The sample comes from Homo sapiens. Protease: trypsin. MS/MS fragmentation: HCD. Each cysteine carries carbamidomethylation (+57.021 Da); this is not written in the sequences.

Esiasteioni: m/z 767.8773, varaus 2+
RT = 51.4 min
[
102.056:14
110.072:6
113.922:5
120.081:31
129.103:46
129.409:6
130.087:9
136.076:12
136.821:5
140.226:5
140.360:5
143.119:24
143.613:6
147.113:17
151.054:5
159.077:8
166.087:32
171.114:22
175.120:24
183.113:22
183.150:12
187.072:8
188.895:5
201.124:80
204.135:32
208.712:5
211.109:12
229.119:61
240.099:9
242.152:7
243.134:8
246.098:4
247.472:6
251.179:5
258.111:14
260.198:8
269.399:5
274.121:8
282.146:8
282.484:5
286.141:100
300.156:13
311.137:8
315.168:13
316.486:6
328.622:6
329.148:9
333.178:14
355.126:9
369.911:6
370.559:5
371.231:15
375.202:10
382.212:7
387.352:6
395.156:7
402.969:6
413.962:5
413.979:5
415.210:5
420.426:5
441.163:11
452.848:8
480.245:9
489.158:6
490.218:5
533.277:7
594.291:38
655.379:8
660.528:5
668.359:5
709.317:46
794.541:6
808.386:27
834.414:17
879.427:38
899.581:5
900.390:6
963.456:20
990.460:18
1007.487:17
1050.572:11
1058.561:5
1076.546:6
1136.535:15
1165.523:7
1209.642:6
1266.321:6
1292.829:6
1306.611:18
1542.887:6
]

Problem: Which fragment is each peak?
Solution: b3 286.141; a2 201.124; b2 229.119; y1-H2O 129.103; y6 709.317; y8 879.427; y5 594.291; y2 204.135; Imm-F 120.081; y7 808.386; internal GL-CO 143.119; internal GL 171.114; y9-NH3 990.460; y9 1007.487; y1 147.113; y10 1136.535; Imm-E 102.056; internal EQ 258.111; y3 333.178; internal Q[+0.9840]GL 300.156; y3-H2O 315.168; b2-H2O 211.109; internal EQA 329.148; y4 480.245; internal EQ-H2O 240.099; y1-NH3 130.087; internal Q[+0.9840]G 187.072; internal EQA-H2O 311.137; internal LE 243.134; internal Q[+0.9840]G-CO 159.077

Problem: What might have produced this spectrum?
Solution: VQ[+0.9840]GLEQAVDNFEGK
ID confidence: 99%

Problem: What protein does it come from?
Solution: BAG family molecular chaperone regulator 3 (BAG3, O95817), residues 432 to 445.

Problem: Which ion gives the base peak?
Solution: The peak at m/z 286.141 is assigned to b3, which represents the first 3 residues (VQG), charge 1+.

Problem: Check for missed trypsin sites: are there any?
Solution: Missed sites: 0.

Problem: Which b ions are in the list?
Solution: b2 and b3.